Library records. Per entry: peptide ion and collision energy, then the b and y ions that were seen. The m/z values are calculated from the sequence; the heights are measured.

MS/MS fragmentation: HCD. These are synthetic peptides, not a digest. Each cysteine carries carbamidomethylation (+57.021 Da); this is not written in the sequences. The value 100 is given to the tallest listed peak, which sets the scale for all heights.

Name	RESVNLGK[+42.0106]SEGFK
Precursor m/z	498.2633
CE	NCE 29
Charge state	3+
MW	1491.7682
peak_mz	height %	Ion
147.113	7	y1
236.629	3	b4(2+)
286.151	3	b2
293.651	5	b5(2+)
294.181	3	y2
350.193	2	b6(2+)
351.203	13	y3
369.195	5	y6(2+)
373.183	13	b3
397.706	6	y7(2+)
454.248	10	y8(2+)
472.251	26	b4
480.245	8	y4
507.272	1	b9(2+)
567.277	51	y5
586.294	100	b5
699.378	8	b6
737.383	26	y6
756.400	25	b7
794.404	70	y7
907.488	9	y8
926.505	2	b8
1021.531	2	y9
//

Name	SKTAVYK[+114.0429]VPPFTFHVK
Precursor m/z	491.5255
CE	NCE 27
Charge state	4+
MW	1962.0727
peak_mz	height %	Ion
147.113	8	y1
216.134	9	b2
246.181	5	y2
316.182	4	y5(2+)
317.182	3	b3
324.848	7	y8(3+)
363.541	2	b9(3+)
383.240	3	y3
388.219	7	b4
438.242	12	y7(2+)
446.748	10	b7(2+)
486.769	100	y8(2+)
492.938	8	y11(3+)
496.282	11	b8(2+)
530.309	11	y4
536.303	7	y9(2+)
544.809	8	b9(2+)
573.307	3	b14(3+)
593.335	5	b10(2+)
631.356	27	y5
650.351	10	b6
666.869	3	b11(2+)
738.904	3	y11(2+)
778.425	11	y6
875.477	22	y7
892.489	6	b7
972.530	14	y8
991.557	3	b8
//

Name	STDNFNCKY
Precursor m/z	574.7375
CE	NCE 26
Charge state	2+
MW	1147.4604
peak_mz	height %	Ion
182.081	41	y1
189.087	86	b2
304.114	15	b3
310.176	39	y2
366.163	1	y5(2+)
418.157	17	b4
423.184	2	y6(2+)
470.207	36	y3
480.698	10	y7(2+)
484.201	4	b8(2+)
531.221	19	y8(2+)
565.225	19	b5
584.250	61	y4
679.268	6	b6
731.318	34	y5
839.299	7	b7
845.361	36	y6
960.388	100	y7
967.394	5	b8
1061.436	4	y8
//

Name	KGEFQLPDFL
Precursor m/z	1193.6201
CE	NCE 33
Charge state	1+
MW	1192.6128
peak_mz	height %	Ion
186.124	4	b2
279.170	7	y2
315.166	14	b3
394.197	1	y3
462.235	10	b4
491.250	32	y4
590.293	28	b5
604.334	12	y5
703.377	100	b6
800.430	3	b7
915.457	13	b8
1062.526	7	b9
//

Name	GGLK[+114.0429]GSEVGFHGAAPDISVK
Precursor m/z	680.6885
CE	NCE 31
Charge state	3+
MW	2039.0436
peak_mz	height %	Ion
115.050	2	b2
147.113	14	y1
228.134	7	b3
246.181	8	y2
333.213	13	y3
446.297	20	y4
470.272	16	b4
497.769	17	y10(2+)
527.294	2	b5
571.304	3	y11(2+)
592.296	3	b11(2+)
599.814	11	y12(2+)
614.326	2	b6
649.349	11	y13(2+)
656.326	4	b13(2+)
658.377	15	y6
691.844	4	b14(2+)
713.870	5	y14(2+)
729.414	7	y7
743.368	3	b7
757.386	14	y15(2+)
785.897	100	y16(2+)
797.884	7	b16(2+)
800.451	5	y8
857.473	35	y9
897.942	4	b18(2+)
899.458	2	b9
906.966	18	y17(2+)
994.532	11	y10
1046.526	3	b10
1141.600	2	y11
1198.621	7	y12
//